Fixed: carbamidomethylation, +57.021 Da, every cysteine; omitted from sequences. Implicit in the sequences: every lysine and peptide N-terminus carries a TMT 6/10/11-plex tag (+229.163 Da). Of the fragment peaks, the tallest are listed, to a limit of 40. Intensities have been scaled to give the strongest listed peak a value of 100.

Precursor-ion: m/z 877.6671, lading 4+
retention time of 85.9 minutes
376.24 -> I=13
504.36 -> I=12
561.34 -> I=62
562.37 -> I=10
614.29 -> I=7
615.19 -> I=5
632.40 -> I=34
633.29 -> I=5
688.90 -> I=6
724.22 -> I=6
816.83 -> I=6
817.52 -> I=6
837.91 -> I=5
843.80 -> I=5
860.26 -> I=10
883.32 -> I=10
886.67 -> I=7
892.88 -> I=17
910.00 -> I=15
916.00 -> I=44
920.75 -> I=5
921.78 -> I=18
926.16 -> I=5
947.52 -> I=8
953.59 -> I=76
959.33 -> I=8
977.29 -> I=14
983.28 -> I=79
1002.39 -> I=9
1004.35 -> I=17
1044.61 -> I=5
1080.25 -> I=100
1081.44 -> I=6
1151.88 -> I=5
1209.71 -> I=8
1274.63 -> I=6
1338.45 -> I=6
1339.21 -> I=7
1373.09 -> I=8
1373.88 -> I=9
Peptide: DSQGLLDSSLMAS(ph)GTASRSEDEESLAGQK, 0.30; else DSQGLLDSSLMASGTASRS(ph)EDEESLAGQK, 0.10; else DSQGLLDS(ph)SLMASGTASRSEDEESLAGQK, 0.10; else DSQGLLDSSLMASGT(ph)ASRSEDEESLAGQK, 0.10; else something else, 0.40
The doubt is over which residue is modified.
Fragment matches for the first candidate:
376.24  y1 +K
504.36  y2 +Q
561.34  y3 +G
632.40  y4 +A
947.52  y16^2
1151.88  b20^2
1209.71  b21^2 +D
1338.45  b23^2 +EE
614.29  y4-H2O
910.00  y15-H2O^2
883.32  y23-H2O^3
837.91  b15-H3PO4^2
1373.09  b24-H2O^2
562.37  y3 13C
633.29  y4 13C

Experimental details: The sample was obtained from Homo sapiens. The sample: strain: HEK293T; material: cells; extract: phosphopeptide enrichment (Fe-NTA); fraction: 5. Enzymatic digestion was performed using trypsin. Tandem mass spectra were obtained on Orbitrap Fusion Lumos by means of CID fragmentation. Fragment masses are of low resolution, good to about 0.5 m/z.